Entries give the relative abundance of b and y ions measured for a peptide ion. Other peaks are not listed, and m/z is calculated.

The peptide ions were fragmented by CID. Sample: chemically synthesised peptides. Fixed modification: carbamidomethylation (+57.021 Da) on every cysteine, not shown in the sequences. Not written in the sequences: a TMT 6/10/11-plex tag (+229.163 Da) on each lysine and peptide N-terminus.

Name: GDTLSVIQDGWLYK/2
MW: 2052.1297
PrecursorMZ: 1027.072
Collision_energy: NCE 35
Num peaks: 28
376.276 163 y1+
402.219 139 b2+
503.266 70 b3+
539.339 163 y2+
616.350 93 b4+
652.423 116 y3+
675.885 116 y9++
703.382 163 b5+
719.401 23 y10++
802.451 279 b6+
826.466 58 y12++
838.502 151 y4+
883.980 35 y13++
895.524 999 y5+
915.535 209 b7+
1010.551 186 y6+
1043.593 81 b8+
1138.609 163 y7+
1158.620 581 b9+
1215.642 70 b10+
1251.693 244 y8+
1350.762 46 y9+
1401.721 81 b11+
1437.794 105 y10+
1514.805 93 b12+
1550.878 35 y11+
1651.926 93 y12+
1677.869 46 b13+

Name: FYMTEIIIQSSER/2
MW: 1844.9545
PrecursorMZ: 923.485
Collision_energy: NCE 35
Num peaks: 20
377.239 307 b1+
473.272 77 y8++
478.226 77 y4+
540.302 307 b2+
606.284 154 y5+
671.342 230 b3+
719.368 922 y6+
772.390 230 b4+
832.452 230 y7+
901.433 999 b5+
945.536 307 y8+
1014.517 461 b6+
1074.579 230 y9+
1127.601 768 b7+
1175.627 384 y10+
1240.685 230 b8+
1306.667 384 y11+
1368.744 77 b9+
1469.730 461 y12+
1671.850 77 b12+

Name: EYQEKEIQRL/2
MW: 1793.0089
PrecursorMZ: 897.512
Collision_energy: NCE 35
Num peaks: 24
288.203 10 y2+
359.213 170 b1+
416.262 100 y3+
508.327 70 y6++
522.276 110 b2+
529.346 280 y4+
568.821 40 b5++
633.343 140 b6++
636.877 40 y8++
650.335 150 b3+
658.388 110 y5+
689.885 60 b7++
718.409 709 y9++
753.914 310 b8++
779.377 360 b4+
831.964 999 b9++
1015.646 390 y6+
1136.635 100 b5+
1144.689 100 y7+
1265.678 330 b6+
1272.747 70 y8+
1378.762 80 b7+
1435.811 170 y9+
1506.820 70 b8+

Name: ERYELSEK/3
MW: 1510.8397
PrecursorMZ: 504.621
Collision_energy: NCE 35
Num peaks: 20
188.642 20 y1++
258.161 80 b2++
296.679 20 y3++
339.692 40 b3++
359.213 60 b1+
376.276 420 y1+
404.214 450 b4++
417.742 20 y5++
460.756 110 b5++
515.314 30 b2+
568.793 180 b7++
577.324 310 y7++
592.350 470 y3+
678.377 999 b3+
705.434 300 y4+
807.420 30 b4+
834.477 40 y5+
920.504 10 b5+
997.540 30 y6+
1136.578 10 b7+